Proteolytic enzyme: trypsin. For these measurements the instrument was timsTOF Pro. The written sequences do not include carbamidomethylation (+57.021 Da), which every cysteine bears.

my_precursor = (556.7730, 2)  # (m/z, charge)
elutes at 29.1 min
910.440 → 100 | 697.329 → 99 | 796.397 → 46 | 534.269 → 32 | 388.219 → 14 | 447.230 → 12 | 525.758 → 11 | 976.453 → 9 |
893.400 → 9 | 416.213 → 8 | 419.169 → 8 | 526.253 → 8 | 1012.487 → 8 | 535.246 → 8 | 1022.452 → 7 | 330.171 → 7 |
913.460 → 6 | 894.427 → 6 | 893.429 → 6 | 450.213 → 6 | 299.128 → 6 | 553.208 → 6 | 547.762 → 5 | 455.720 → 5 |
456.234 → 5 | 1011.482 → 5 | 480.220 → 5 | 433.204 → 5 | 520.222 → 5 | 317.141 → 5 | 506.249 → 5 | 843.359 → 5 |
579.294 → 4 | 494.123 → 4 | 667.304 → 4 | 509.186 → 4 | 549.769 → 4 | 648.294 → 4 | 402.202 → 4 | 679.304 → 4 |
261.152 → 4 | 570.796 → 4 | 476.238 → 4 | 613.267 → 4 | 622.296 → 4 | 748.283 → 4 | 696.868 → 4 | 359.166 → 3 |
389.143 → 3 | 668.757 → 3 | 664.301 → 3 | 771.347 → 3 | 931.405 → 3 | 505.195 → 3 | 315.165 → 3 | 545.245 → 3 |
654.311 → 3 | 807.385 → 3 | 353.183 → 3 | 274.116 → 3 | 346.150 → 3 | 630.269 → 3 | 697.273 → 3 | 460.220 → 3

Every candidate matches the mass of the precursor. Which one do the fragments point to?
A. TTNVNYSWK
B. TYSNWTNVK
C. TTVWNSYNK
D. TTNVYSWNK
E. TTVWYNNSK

TTNVYSWNK, choice D.

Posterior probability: 0.99
Explained peaks: y7 (910.440), y5 (697.329), y6 (796.397), y4 (534.269), a4 (388.219), y3 (447.230), b4 (416.213), y7-NH3 M+1 (894.427), y7-NH3 (893.429), parent-H2O^2 (547.762), y7^2 (455.720), y8 (1011.482), b3 (317.141), y8^2 (506.249), b6-H2O (648.294), y2 (261.152), internal TNV (315.165), internal SW (274.116)